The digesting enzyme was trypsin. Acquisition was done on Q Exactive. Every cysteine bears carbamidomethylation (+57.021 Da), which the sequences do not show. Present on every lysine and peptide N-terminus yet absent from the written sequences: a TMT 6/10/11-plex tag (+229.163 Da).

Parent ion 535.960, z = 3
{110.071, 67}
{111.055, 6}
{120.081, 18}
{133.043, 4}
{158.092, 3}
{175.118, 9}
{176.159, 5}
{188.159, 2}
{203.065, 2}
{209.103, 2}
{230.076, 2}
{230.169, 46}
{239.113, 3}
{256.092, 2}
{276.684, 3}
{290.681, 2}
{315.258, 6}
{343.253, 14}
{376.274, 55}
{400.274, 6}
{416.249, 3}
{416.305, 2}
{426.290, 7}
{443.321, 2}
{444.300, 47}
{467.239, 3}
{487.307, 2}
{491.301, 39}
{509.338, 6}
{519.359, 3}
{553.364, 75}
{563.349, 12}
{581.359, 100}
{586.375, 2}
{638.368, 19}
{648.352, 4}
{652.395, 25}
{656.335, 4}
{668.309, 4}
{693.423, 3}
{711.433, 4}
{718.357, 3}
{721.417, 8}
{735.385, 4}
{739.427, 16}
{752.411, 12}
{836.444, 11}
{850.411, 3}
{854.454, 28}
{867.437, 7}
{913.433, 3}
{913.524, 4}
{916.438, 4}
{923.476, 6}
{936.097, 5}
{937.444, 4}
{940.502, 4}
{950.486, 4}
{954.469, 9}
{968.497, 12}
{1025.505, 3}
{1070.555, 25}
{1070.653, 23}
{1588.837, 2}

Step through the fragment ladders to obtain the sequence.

A neutral mass of 1604.858 Da follows from the precursor at m/z 535.960 with charge 3+.

Beginning at water plus a proton (19.018), read the y ions from the C-terminus:
y1 376.274: +357.256 = K(+229.16)
y2 491.301: +115.027 = D
y3 638.368: +147.067 = F
y4 752.411: +114.043 = N
y5 867.437: +115.026 = D
y6 954.469: +87.032 = S
y7 1025.505: +71.036 = A
What is left from the last y ion to MH+: 580.36 = a gap, left open

b ions, from the N-terminus, starting at a proton (1.007):
b1 343.253: +342.246 = L/I with the terminal +229.16
b2 444.300: +101.047 = T
b3 581.359: +137.059 = H
b4 652.395: +71.036 = A
b5 739.427: +87.032 = S
b6 854.454: +115.027 = D
b7 968.497: +114.043 = N
The last b ion falls 619.36 short of MH+ minus water, which corresponds to a gap, left open

The peptide ITHASDNFDK is the match, with a theoretical mass of 1604.856 Da. The steps do not tell L from I, so the letters chosen there are not shown by the ladders.

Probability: 99%
Peak assignments: b(3) 581.359; a(3) 553.364; immonium H 110.071; y(1) 376.274; b(2) 444.300; cleaved tag 230.169; y(2) 491.301; b(6) 854.454; b(4) 652.395; y(3) 638.368; immonium F 120.081; b(5) 739.427; b(1) 343.253; y(4) 752.411; b(7) 968.497; b(3)-H2O 563.349; b(6)-H2O 836.444; y(6) 954.469; b(5)-H2O 721.417; b(2)-H2O 426.290; y(5) 867.437; a(1) 315.258; b(7)-H2O 950.486; y(6)-NH3 937.444; a(7) 940.502; a(5) 711.433; y(4)-NH3 735.385; y(5)-NH3 850.411; y(7) 1025.505; int. TH 239.113; int. HA 209.103; int. SD 203.065; a(2) 416.305; int. DN 230.076